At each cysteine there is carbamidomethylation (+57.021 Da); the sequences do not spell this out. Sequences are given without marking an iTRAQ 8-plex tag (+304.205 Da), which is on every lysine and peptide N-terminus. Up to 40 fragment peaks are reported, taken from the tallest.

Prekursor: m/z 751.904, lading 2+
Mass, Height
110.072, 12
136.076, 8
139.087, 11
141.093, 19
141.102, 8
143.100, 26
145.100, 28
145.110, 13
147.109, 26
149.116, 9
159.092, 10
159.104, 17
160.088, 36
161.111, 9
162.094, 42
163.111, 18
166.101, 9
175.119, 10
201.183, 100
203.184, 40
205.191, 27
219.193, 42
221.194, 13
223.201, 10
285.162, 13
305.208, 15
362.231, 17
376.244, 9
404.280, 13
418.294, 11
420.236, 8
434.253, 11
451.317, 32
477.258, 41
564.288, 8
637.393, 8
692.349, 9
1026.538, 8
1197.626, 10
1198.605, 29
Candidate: GDSQSSWK (0.99)
Modified residues: only the fixed ones
Molecular formula: C51[13C]14H103N17[15N]2O21
Explained intensity: 19%
Cleavages seen: 6 of 7
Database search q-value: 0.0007
Protein match: von Willebrand factor (VWF, P04275)
Protein positions: 2508-2515
Species: Homo sapiens
Precursor neutral mass: 1501.793 Da
Residues the ladder does not order: none
Fragment assignments:
Imm-W 159.092
cleaved tag 305.208
b1 362.231
y1 451.317
b2 477.258
b3 564.288
y2 637.393
b4 692.349
y6 1026.538

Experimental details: Source species: Homo sapiens. Sample details: material: uterosacral ligament connective tissue. The proteins underwent trypsin digestion. Analysis was carried out on Q Exactive.